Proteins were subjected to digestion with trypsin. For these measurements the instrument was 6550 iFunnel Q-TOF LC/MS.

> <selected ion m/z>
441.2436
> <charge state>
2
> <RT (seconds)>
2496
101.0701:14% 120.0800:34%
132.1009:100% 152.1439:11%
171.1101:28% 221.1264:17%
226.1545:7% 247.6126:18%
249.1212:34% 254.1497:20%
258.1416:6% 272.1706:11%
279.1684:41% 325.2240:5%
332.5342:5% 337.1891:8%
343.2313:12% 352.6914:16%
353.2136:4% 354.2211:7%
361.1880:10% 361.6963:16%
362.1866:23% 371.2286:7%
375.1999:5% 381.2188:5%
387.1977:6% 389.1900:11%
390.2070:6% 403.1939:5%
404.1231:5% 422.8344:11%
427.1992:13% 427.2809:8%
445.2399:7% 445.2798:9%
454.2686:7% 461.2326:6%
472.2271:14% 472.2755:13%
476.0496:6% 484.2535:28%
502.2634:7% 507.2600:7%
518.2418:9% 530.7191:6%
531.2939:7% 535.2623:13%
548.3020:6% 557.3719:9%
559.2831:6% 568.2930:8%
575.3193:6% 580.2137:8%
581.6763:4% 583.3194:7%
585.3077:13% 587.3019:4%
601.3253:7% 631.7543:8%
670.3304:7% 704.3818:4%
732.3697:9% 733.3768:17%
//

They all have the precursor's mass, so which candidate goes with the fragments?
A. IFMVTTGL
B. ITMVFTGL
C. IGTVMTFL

Choice C (IGTVMTFL).

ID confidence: 99%
Fragment ions: {"y(1)": 132.1009, "y(2)": 279.1684, "b(2)": 171.1101, "b(4)": 371.2286, "b(5)": 502.2634, "b(3)-H2O": 254.1497, "b(4)-H2O": 353.2136, "b(5)-H2O": 484.2535, "b(6)-H2O": 585.3077, "b(7)-H2O": 732.3697, "a(4)": 343.2313, "GTV internal": 258.1416, "Imm-F": 120.0800}